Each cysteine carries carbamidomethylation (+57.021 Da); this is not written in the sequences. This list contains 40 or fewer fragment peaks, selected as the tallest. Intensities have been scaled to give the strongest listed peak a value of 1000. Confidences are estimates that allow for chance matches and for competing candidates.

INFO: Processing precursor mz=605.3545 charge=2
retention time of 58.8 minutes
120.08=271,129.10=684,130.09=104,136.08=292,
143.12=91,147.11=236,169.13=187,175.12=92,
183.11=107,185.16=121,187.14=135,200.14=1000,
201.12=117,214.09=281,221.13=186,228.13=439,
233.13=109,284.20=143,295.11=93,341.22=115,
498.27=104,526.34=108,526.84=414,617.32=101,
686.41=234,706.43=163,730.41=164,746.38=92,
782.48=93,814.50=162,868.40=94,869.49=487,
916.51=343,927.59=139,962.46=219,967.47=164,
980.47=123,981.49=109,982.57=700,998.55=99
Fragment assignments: {"y1+": 147.11, "y6+": 706.43, "y7+": 869.49, "y8+": 982.57, "b2+": 228.13, "b3+": 341.22, "y1-H2O+": 129.10, "y1-NH3+": 130.09, "a2+": 200.14, "immonium F": 120.08, "immonium Y": 136.08}
Match: NILYANVFKK
Reliability: highly likely
Alternative assignments: none close
Mass error: +2.2 ppm
Explained intensity: 50%
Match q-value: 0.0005
Observed mass: 1208.694 Da
Residues the ladder does not order: N1-I2, A5-K9
Probable second peptide in the scan: GIIIKPLVTEK (2+), giving b3+ 284.20, y6+ 686.41, y7+ 814.50, y8+ 927.59

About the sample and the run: Digestion protease: trypsin. Fragmentation: HCD; instrument: Orbitrap Exploris 480.